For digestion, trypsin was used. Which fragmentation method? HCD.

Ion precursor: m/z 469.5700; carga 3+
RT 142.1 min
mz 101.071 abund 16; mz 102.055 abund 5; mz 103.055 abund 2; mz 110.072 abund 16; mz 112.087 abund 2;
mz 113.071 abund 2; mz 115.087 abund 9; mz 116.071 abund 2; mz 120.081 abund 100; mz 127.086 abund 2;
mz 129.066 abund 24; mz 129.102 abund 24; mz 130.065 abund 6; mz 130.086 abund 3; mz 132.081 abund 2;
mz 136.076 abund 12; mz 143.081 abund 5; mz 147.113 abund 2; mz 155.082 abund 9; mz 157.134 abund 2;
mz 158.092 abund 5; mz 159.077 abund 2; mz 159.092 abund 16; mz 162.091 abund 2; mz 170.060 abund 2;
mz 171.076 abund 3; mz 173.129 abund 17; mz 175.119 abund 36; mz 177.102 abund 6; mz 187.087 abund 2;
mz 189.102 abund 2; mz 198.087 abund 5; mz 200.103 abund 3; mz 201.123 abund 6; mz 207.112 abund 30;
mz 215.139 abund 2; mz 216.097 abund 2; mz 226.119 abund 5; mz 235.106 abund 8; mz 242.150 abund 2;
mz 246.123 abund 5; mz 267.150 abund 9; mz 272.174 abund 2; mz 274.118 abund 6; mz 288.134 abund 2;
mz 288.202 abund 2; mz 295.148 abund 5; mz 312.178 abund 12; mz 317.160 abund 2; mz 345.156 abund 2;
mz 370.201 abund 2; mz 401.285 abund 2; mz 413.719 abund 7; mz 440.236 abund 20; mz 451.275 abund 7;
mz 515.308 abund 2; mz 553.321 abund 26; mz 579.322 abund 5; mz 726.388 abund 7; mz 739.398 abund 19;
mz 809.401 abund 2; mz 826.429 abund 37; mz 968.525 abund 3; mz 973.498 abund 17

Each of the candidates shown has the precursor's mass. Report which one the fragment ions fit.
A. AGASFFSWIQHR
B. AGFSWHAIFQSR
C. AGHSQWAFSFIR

The answer is A. Counting the matched b and y ions gives 11 for A, 2 for B and 3 for C.

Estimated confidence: 0.99
Fragment ions:
* 175.119 = y1
* 312.178 = y2
* 440.236 = y3
* 553.321 = y4
* 739.398 = y5
* 370.201 = y5++
* 826.429 = y6
* 413.719 = y6++
* 973.498 = y7
* 129.066 = b2
* 200.103 = b3
* 158.092 = y1-NH3
* 295.148 = y2-NH3
* 809.401 = y6-NH3
* 101.071 = a2
* 159.077 = internal AS
* 198.087 = internal GAS-H2O
* 207.112 = internal SF-CO
* 216.097 = internal GAS
* 235.106 = internal SF
* 242.150 = internal IQ
* 246.123 = internal SW-CO
* 274.118 = internal SW
* 110.072 = immonium H
* 112.087 = immonium R-NH3
* 120.081 = immonium F
* 159.092 = immonium W